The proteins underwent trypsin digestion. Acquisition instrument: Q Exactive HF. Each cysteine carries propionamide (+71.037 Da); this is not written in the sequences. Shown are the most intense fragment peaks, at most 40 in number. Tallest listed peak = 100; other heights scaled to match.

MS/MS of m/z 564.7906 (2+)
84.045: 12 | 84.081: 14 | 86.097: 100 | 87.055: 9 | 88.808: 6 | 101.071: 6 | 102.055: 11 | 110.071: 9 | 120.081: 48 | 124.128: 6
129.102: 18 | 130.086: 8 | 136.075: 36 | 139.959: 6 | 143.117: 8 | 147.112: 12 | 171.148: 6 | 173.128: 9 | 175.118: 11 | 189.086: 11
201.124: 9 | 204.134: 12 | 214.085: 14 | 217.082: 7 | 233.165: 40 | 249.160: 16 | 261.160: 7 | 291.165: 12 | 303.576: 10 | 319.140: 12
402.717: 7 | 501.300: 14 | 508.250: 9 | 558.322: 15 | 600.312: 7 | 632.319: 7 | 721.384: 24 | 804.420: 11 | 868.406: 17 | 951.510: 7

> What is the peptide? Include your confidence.
- LFM(ox)YGPLSGK (0.99)

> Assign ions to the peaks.
84.081 is immonium K-NH3, 86.097 is immonium L/I, 120.081 is immonium F, 129.102 is y1-H2O, 130.086 is y1-NH3, 136.075 is immonium Y, 147.112 is y1, 173.128 is internal-LS-CO, 201.124 is internal-LS, 204.134 is y2, 233.165 is a2, 261.160 is b2, 291.165 is y3, 501.300 is y5, 508.250 is y9^2+, 558.322 is y6, 721.384 is y7, 804.420 is y8-CH4SO

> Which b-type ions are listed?
b2.

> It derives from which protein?
Dmx like 1 (DMXL1, A0A3Q1NC20), residues 1161 to 1170.

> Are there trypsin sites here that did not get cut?
None were missed.

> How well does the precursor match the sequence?
Since the calculated m/z is 564.7915, the error works out to -1.7 ppm.